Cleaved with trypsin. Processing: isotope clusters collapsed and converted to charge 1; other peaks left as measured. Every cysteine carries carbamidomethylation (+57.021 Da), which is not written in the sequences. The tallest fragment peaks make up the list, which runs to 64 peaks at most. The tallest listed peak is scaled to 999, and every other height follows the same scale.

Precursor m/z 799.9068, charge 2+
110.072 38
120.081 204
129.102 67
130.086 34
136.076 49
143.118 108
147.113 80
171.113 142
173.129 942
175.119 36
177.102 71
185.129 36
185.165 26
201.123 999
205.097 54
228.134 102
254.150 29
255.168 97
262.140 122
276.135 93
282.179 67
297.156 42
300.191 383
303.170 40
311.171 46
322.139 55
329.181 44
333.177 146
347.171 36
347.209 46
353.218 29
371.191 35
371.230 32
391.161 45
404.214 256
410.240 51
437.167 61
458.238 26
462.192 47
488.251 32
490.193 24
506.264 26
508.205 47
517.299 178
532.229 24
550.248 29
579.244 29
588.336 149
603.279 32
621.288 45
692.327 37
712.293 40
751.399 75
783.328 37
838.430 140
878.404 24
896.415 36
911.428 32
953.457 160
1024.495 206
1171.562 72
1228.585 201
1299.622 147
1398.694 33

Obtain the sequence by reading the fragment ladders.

The neutral mass of the precursor (m/z 799.9068, 2+) is 1597.799 Da.

Here is the y series, read from the C-terminus and starting from water plus a proton (19.018):
y1 147.113: +128.095 = K
y2 262.140: +115.027 = D
y3 333.177: +71.037 = A
y4 404.214: +71.037 = A
y5 517.299: +113.085 = L/I
y6 588.336: +71.037 = A
y7 751.399: +163.063 = Y
y8 838.430: +87.031 = S
y9 953.457: +115.027 = D
y10 1024.495: +71.038 = A
y11 1171.562: +147.067 = F
y12 1228.585: +57.023 = G
y13 1299.622: +71.037 = A
y14 1398.694: +99.072 = V
Subtract the last y ion from the whole peptide (MH+): 200.11 = possibly L/I + S, or T + V (order not shown)

b ladder, starting at 1.007 for a proton, read from the N-terminus:
b2 201.123: +200.116 = possibly L/I + S, or T + V (order not shown)
b3 300.191: +99.068 = V
b4 371.230: +71.039 = A

Combined: [200.116]VAGFADSYALAADK. These steps give only the mass of each gap. Mass does not tell L from I, so L stands for either.

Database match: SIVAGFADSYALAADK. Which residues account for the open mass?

SI weighs 200.116, for the gap of 200.116.
Peptide mass: 1597.799 Da (calculated).

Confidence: 0.99
Fragment ions:
120.081 → imm(F)
129.102 → y1-H2O
130.086 → y1-NH3
136.076 → imm(Y)
143.118 → internal VA-CO
147.113 → y1
171.113 → internal VA
173.129 → a2
177.102 → internal GF-CO
185.129 → internal AL
201.123 → b2
205.097 → internal GF
228.134 → internal VAG
262.140 → y2
276.135 → internal AGF
282.179 → b3-H2O
300.191 → b3
322.139 → internal SYA
333.177 → y3
347.171 → internal AGFA
353.218 → b4-H2O
371.191 → internal LAAD
371.230 → b4
391.161 → internal GFAD
404.214 → y4
410.240 → b5-H2O
437.167 → internal ADSY
517.299 → y5
588.336 → y6
751.399 → y7
838.430 → y8
953.457 → y9
1024.495 → y10
1171.562 → y11
1228.585 → y12
1299.622 → y13
1398.694 → y14